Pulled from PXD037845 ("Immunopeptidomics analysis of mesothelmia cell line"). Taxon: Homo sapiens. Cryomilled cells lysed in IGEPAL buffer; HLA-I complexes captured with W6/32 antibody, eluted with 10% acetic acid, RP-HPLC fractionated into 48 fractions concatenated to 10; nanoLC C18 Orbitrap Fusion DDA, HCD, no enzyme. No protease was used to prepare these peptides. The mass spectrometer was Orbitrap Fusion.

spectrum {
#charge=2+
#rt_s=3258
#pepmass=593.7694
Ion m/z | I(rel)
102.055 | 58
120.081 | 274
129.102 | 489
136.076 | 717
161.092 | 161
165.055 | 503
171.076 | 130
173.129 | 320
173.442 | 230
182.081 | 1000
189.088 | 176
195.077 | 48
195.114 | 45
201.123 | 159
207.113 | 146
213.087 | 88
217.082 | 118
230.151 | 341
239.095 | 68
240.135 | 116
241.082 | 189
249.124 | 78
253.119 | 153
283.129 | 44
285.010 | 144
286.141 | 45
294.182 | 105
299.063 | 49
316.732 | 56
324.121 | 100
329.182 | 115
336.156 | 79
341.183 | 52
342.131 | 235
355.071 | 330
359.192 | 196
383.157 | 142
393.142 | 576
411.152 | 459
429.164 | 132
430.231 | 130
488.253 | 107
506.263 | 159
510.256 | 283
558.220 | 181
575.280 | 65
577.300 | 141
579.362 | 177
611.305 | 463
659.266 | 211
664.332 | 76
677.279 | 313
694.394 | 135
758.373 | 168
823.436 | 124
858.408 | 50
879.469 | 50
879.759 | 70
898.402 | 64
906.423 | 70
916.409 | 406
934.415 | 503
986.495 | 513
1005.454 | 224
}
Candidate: [Gln->pyro-Glu]-QETSFTKEAY 0.99
Modified residues: cyclisation to pyroglutamate on the N-terminus | Chemical formula: C53H75N11O20 | Calculated monoisotopic mass: 1185.5190 Da | Error: +4.4 ppm | Matched intensity: 60% | Cleavages seen: 7 of 9
Ion assignments:
mz,ion
182.08,y1 +Y
253.12,y2 +A
510.26,y4 +KE
611.31,y5 +T
758.37,y6 +F
241.08,b2 +[Gln->pyro-Glu]-QE
342.13,b3 +T
429.16,b4 +S
677.28,b6 +FT
934.42,b8 +KE
1005.45,b9 +A
324.12,b3-H2O
411.15,b4-H2O
558.22,b5-H2O
659.27,b6-H2O
916.41,b8-H2O
213.09,a2
906.42,a8
161.09,internal TS-CO
171.08,internal TS-H2O
189.09,internal TS
230.15,internal TK
249.12,internal FT
329.18,internal KEA
336.16,internal TSF
341.18,internal TKE-H2O
359.19,internal TKE
430.23,internal TKEA
506.26,internal FTKE
102.06,imm. E
120.08,imm. F
136.08,imm. Y